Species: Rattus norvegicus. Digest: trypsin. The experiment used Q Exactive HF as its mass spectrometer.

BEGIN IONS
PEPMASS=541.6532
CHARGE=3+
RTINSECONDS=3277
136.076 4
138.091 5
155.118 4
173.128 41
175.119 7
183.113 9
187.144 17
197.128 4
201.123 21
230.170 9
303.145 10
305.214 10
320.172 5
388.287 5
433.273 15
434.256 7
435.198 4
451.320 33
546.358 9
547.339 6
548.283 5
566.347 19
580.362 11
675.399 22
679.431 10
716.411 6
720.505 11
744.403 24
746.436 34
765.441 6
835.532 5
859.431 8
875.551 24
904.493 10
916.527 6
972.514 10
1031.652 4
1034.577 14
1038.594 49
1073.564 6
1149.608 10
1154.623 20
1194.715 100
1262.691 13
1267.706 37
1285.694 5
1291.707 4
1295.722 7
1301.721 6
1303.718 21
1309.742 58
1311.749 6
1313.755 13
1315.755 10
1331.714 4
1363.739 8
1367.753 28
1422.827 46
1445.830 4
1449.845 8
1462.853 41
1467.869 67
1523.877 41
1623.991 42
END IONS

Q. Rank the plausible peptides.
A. VTLDYRPVIDK[TMTpro]
Estimated confidence: 99%

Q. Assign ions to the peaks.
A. 451.320: y1, 566.347: y2, 679.431: y3, 875.551: y5, 1031.652: y6, 1194.715: y7, 1309.742: y8, 1422.827: y9, 1523.877: y10, 201.123: b2, 183.113: b2-18, 1154.623: b10-18, 173.128: a2, 435.198: DYR internal, 548.283: LDYR internal, 136.076: Y immonium, 305.214: cleaved tag